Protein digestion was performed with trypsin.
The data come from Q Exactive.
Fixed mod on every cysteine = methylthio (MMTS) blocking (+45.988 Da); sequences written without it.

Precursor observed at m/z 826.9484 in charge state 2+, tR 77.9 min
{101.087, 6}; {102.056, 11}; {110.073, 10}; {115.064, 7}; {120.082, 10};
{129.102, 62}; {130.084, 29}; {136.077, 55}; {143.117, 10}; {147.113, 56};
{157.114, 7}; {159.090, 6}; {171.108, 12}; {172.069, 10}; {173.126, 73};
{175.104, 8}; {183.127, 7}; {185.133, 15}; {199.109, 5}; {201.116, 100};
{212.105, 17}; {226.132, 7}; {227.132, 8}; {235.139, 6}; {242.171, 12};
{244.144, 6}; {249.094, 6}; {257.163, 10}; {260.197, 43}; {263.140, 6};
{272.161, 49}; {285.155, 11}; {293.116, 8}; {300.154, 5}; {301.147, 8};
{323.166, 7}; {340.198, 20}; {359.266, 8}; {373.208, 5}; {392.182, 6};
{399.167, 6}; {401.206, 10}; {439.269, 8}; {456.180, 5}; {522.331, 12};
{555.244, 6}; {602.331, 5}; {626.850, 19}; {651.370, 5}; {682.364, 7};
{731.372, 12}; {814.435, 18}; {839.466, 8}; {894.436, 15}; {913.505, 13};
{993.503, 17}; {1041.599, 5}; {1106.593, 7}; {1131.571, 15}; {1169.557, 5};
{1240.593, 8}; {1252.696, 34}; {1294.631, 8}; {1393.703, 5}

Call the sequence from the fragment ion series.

Given a precursor m/z of 826.9484 and a charge of 2+, the neutral mass equals 1651.882 Da.

Starting from water plus a proton (19.018), the y series reads from the C-terminus:
y1 147.113: +128.095 = K
y2 260.197: +113.084 = L/I
y3 359.266: +99.069 = V
y4 522.331: +163.065 = Y
y5 651.370: +129.039 = E
y6 814.435: +163.065 = Y
y7 913.505: +99.070 = V
y8 1041.599: +128.094 = K
y10 1252.696: +211.097 = a gap, perhaps N + P
Remaining mass between the last y ion and MH+: 400.19 = a gap (residues unknown)

b ions in order from the N-terminus, measured from a proton (1.007):
b(n) 272.161: +271.154 = a gap (residues unknown)
b(n) 401.206: +129.045 = E
b(n) 839.466: +438.260 = a gap (residues unknown)
b(n) 1131.571: +292.105 = a gap, perhaps E + Y
b(n) 1294.631: +163.060 = Y
b(n) 1393.703: +99.072 = V
Taking water and the last b ion from MH+ leaves 241.18 = a gap, perhaps K + L/I

Reading, N- to C-terminus: <gap 271.154>E<gap 211.097>KVYEYVLK (unresolved stretches are given as masses). Any L could be I.

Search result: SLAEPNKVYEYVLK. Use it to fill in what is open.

SLA accounts for the 271.154 gap (calc. 271.153).
PN accounts for the 211.097 gap (calc. 211.096).
Calculated mass 1651.882 Da; observed 1651.882 Da.

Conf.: 0.99
Marked peaks: immonium E 102.056, y1-18 129.102, immonium Y 136.077, y1 147.113, int(PN) 212.105, y2 260.197, int(VY) 263.140, b3 272.161, int(YE) 293.116, int(PNK) 340.198, y3 359.266, a4 373.208, int(VYE) 392.182, b4 401.206, int(PNKV) 439.269, int(YEY) 456.180, y4 522.331, int(VYEY) 555.244, int(PNKVY) 602.331, y10^2 626.850, y5 651.370, y11-18^2 682.364, int(PNKVYE) 731.372, y6 814.435, b8 839.466, y7 913.505, y8 1041.599, b10 1131.571, y10 1252.696, b11 1294.631, b12 1393.703